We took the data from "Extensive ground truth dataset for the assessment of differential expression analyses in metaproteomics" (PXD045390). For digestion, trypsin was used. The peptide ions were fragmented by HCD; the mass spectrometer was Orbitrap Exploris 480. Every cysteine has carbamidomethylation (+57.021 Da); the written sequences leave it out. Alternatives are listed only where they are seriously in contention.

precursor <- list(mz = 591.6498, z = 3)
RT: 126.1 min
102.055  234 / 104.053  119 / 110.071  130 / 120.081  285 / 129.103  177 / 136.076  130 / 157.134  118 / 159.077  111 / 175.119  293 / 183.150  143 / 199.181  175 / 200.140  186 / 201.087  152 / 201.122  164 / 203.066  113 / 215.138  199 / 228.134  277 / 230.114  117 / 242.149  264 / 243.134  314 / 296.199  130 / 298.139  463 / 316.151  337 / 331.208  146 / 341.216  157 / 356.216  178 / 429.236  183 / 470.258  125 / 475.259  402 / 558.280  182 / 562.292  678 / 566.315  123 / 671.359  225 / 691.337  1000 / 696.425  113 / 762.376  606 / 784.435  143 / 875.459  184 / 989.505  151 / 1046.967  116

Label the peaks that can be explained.
immonium E: 102.055
y1: 175.119
internal-LN-CO: 200.140
internal-AE: 201.087
internal-SL: 201.122
b2: 203.066
internal-IE-CO: 215.138
internal-LN: 228.134
internal-IE: 243.134
b3-H2O: 298.139
b3: 316.151
y3: 331.208
internal-ILN: 341.216
internal-LIE: 356.216
b4: 429.236
internal-EILN: 470.258
y5: 475.259
b5: 558.280
y6: 562.292
b6: 671.359
y7: 691.337
y8: 762.376
b7: 784.435
y9: 875.459
y10: 989.505

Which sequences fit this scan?
DSLIEILNLAESGSGVR [0.99]